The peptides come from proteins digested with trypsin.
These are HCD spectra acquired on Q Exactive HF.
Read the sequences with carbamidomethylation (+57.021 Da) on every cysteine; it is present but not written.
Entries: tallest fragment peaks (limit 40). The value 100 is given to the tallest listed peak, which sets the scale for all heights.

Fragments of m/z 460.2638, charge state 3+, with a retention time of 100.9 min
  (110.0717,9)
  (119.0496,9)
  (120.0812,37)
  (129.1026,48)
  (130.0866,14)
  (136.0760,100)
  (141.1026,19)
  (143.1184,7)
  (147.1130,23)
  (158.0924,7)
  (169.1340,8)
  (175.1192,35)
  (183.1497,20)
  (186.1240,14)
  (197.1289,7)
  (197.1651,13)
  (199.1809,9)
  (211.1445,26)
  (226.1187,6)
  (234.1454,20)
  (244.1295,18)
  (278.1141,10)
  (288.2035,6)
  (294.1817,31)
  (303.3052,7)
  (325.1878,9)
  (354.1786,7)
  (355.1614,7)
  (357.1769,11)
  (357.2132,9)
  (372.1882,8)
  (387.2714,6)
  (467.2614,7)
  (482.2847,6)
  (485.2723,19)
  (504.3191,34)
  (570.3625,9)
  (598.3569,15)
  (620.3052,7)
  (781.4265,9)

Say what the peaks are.
y1 (147.1130); y2 (294.1817); y4 (504.3191); y6 (781.4265); b2 (244.1295); b3 (372.1882); b4 (485.2723); b5 (598.3569); y1-H2O (129.1026); y1-NH3 (130.0866); b2-H2O (226.1187); b3-H2O (354.1786); b3-NH3 (355.1614); b4-H2O (467.2614); a5 (570.3625); int PL-CO (183.1497); int PL (211.1445); int YN (278.1141); int NPL (325.1878); int DQL (357.1769); imm F (120.0812); imm Y (136.0760)

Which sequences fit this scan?
KDQLLYNPLFK
Assignment confidence: 99%

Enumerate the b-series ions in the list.
b2, b3, b4 and b5.

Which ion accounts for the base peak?
The ion imm Y accounts for m/z 136.0760: the immonium ion of tyrosine.

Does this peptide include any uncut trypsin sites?
The sequence shows 1: after K1.

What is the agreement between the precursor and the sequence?
Calculated m/z: 460.2625; error: +2.8 ppm.